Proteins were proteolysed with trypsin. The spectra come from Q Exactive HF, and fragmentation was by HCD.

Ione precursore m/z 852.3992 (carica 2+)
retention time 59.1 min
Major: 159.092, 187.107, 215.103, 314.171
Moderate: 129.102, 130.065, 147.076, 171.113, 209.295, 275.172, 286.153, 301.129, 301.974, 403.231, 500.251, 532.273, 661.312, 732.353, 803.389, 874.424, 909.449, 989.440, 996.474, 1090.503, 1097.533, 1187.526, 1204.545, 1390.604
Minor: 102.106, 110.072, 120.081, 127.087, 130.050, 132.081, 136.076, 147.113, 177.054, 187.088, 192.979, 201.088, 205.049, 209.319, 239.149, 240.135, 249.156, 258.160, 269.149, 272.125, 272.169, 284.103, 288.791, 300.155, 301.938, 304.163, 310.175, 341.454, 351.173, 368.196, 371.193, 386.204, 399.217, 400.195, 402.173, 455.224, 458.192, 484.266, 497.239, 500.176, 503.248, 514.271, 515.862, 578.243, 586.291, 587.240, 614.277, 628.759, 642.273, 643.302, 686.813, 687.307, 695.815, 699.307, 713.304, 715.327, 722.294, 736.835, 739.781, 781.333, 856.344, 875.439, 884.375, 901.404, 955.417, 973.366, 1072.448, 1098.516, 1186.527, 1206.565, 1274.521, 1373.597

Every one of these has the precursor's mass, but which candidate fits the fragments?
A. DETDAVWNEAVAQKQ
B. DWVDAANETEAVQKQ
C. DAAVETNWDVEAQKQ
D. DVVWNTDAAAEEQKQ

Answer: D

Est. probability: 99%
Fragment matches:
b2: 215.103
imm W: 159.092
b3: 314.171
a2: 187.107
y11: 1204.545
y2: 275.172
y4: 532.273
y6: 732.353
y10: 1090.503
y7: 803.389
int(VW): 286.153
y3: 403.231
y1: 147.076
b4: 500.251
y5: 661.312
y11-NH3: 1187.526
int(WN): 301.129
y8: 874.424
y12-NH3: 1373.597
int(VW-CO): 258.160
y11-H2O: 1186.527
y3-NH3: 386.204
y12++: 695.815
y1-NH3: 130.050
y12-NH3++: 687.307
int(VWN): 400.195
y13-NH3++: 736.835
b8-NH3: 884.375
int(AEEQ): 458.192
y5-H2O: 643.302
b9-NH3: 955.417
b8: 901.404
int(AE): 201.088
y12-H2O++: 686.813
int(AAE): 272.125